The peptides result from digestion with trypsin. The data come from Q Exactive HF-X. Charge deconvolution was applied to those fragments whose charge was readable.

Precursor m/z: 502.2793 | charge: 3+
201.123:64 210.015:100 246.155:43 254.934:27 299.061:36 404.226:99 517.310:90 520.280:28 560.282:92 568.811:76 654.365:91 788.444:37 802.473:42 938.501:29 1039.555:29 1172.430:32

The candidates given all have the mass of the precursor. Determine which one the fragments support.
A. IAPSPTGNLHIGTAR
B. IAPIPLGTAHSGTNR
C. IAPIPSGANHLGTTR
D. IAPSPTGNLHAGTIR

Candidate A, IAPSPTGNLHIGTAR. b and y ion matches: 8 for A, 0 for B, 0 for C and 6 for D.

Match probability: 99%
Matched peaks: {"y2": 246.155, "y4": 404.226, "y5": 517.310, "y10^2": 520.280, "y11^2": 568.811, "y6": 654.365, "y9": 938.501, "y10": 1039.555}